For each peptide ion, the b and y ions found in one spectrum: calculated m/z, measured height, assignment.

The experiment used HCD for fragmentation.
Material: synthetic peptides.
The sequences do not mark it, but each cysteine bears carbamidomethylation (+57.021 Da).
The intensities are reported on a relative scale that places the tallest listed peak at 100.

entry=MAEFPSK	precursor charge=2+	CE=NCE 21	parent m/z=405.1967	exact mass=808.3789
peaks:
147.113; 3% "y(1)+"
203.085; 33% "b(2)+"
234.145; 2% "y(2)+"
331.198; 23% "y(3)+"
332.127; 7% "b(3)+"
339.676; 1% "y(6)++"
478.266; 21% "y(4)+"
479.196; 2% "b(4)+"
607.309; 62% "y(5)+"
678.346; 100% "y(6)+"

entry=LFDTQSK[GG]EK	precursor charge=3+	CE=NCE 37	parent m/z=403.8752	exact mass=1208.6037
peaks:
147.113; 35% "y(1)+"
261.160; 29% "b(2)+"
276.155; 44% "y(2)+"
376.187; 18% "b(3)+"
477.234; 12% "b(4)+"
518.293; 47% "y(3)+"
605.325; 100% "y(4)+"
733.384; 13% "y(5)+"
834.432; 11% "y(6)+"
949.458; 10% "y(7)+"

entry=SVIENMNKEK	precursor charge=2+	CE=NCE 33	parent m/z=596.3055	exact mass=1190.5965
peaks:
147.113; 21% "y(1)+"
187.108; 75% "b(2)+"
276.155; 8% "y(2)+"
300.192; 18% "b(3)+"
382.192; 3% "y(6)++"
404.250; 15% "y(3)+"
429.234; 3% "b(4)+"
446.713; 8% "y(7)++"
503.255; 59% "y(8)++"
518.293; 21% "y(4)+"
543.277; 3% "b(5)+"
552.790; 7% "y(9)++"
649.334; 21% "y(5)+"
763.377; 69% "y(6)+"
892.419; 100% "y(7)+"
1005.503; 85% "y(8)+"
1045.498; 3% "b(9)+"

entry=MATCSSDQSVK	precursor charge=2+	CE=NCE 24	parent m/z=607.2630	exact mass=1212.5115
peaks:
147.113; 8% "y(1)+"
203.085; 35% "b(2)+"
246.181; 2% "y(2)+"
304.133; 18% "b(3)+"
333.213; 7% "y(3)+"
455.700; 15% "y(8)++"
461.272; 9% "y(4)+"
464.163; 5% "b(4)+"
506.224; 100% "y(9)++"
541.743; 14% "y(10)++"
551.195; 2% "b(5)+"
576.299; 5% "y(5)+"
663.331; 18% "y(6)+"
750.363; 52% "y(7)+"
753.254; 3% "b(7)+"
881.313; 2% "b(8)+"
910.393; 47% "y(8)+"
1011.441; 68% "y(9)+"
1067.413; 3% "b(10)+"
1082.478; 23% "y(10)+"

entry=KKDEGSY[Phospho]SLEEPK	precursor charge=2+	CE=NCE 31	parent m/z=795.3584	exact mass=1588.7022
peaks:
147.113; 6% "y(1)+"
244.166; 100% "y(2)+"
257.197; 15% "b(2)+"
372.224; 13% "b(3)+"
373.208; 10% "y(3)+"
501.267; 12% "b(4)+"
502.251; 6% "y(4)+"
558.288; 3% "b(5)+"
609.258; 4% "b(10)++"
615.335; 2% "y(5)+"
673.779; 4% "b(11)++"
702.367; 6% "y(6)+"
722.306; 7% "b(12)++"
731.311; 40% "y(12)++"
888.350; 4% "b(7)+"
945.396; 2% "y(7)+"
975.382; 2% "b(8)+"
1032.429; 4% "y(8)+"
1088.466; 9% "b(9)+"
1089.450; 21% "y(9)+"
1217.509; 21% "b(10)+"
1218.493; 20% "y(10)+"
1333.520; 33% "y(11)+"
1346.551; 63% "b(11)+"
1461.615; 4% "y(12)+"

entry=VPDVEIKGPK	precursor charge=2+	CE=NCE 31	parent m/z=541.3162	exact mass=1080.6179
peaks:
197.128; 3% "b(2)+"
244.166; 1% "y(2)+"
301.187; 5% "y(3)+"
312.155; 5% "b(3)+"
385.742; 2% "y(7)++"
429.282; 3% "y(4)+"
443.256; 2% "y(8)++"
491.782; 100% "y(9)++"
542.366; 3% "y(5)+"
671.409; 9% "y(6)+"
770.477; 11% "y(7)+"
885.504; 21% "y(8)+"
982.557; 11% "y(9)+"